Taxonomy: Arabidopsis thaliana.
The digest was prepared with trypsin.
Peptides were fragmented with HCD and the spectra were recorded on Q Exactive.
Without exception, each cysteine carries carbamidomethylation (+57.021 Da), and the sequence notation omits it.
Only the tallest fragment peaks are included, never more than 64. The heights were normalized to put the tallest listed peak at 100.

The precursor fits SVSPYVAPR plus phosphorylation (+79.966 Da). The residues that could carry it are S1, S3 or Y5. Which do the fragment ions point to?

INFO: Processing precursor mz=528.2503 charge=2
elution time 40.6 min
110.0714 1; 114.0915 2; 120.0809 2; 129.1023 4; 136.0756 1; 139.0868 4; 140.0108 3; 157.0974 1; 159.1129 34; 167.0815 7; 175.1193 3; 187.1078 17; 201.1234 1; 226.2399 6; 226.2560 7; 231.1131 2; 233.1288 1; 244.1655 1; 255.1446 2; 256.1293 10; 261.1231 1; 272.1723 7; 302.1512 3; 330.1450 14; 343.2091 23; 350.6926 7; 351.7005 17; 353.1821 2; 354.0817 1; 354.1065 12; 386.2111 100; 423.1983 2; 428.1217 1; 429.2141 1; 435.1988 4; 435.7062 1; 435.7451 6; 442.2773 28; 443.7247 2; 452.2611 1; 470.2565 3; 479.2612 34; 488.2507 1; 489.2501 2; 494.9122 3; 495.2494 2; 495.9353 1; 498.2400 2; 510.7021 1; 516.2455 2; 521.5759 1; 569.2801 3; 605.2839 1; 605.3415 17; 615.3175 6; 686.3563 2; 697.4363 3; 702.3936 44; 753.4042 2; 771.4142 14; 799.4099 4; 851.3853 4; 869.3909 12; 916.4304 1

Ion(s) b2 at 187.1078, y7++ at 435.1988 and y7 at 869.3909: match for S3, no match for S1. S3 accounts for y6++ at 351.7005, y5 at 605.3415 and y6 at 702.3936, which Y5 cannot do. The modification sits at S3, so the peptide is SVS[Phospho]PYVAPR.

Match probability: 0.99
Fragment assignments: 136.0756 -> Imm-Y; 159.1129 -> a2; 175.1193 -> y1; 187.1078 -> b2; 233.1288 -> int. PY-CO; 255.1446 -> y2-NH3; 256.1293 -> b3-H3PO4; 261.1231 -> int. PY; 272.1723 -> y2; 343.2091 -> y3; 351.7005 -> y6++; 353.1821 -> b4-H3PO4; 354.1065 -> b3; 386.2111 -> y7-H3PO4++; 428.1217 -> int. S[Phospho]PY; 435.1988 -> y7++; 435.7451 -> y8-H3PO4++; 442.2773 -> y4; 479.2612 -> precursor-H3PO4++; 516.2455 -> b5-H3PO4; 605.3415 -> y5; 615.3175 -> b6-H3PO4; 686.3563 -> b7-H3PO4; 702.3936 -> y6; 771.4142 -> y7-H3PO4; 851.3853 -> y7-H2O; 869.3909 -> y7